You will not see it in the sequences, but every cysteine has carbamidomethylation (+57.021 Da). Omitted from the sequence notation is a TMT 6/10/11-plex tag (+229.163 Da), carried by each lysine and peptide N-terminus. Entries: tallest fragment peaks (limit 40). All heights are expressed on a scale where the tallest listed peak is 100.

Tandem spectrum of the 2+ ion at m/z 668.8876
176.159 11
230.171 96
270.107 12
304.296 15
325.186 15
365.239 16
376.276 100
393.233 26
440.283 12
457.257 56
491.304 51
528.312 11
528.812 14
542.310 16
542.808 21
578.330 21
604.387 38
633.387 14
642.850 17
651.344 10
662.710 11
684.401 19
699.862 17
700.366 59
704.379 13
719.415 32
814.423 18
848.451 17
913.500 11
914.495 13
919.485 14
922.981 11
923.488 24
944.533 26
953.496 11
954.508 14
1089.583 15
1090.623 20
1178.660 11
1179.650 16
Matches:
  YPVDWAK	80%
Peak assignments: 376.28 y1, 633.39 y3, 944.53 y6, 393.23 b1, 704.38 b4, 365.24 a1, 230.17 cleaved tag
Probably co-isolated: ARPFPDGLAEDIDK [z=3] - 491.30 y2, 604.39 y3, 719.42 y4, 848.45 y5, 913.50 b6, 919.49 y6

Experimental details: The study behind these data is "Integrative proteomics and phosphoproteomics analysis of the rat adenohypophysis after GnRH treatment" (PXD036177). Source species: Rattus norvegicus. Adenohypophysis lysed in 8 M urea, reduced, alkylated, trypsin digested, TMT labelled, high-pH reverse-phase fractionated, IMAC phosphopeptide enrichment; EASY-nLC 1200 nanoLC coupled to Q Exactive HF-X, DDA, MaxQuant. The sample: material: adenohypophysis; multiplexed conditions: negative control and GnRH (gonadorelin) treated. Protein cleavage by trypsin. Spectra were acquired by HCD fragmentation.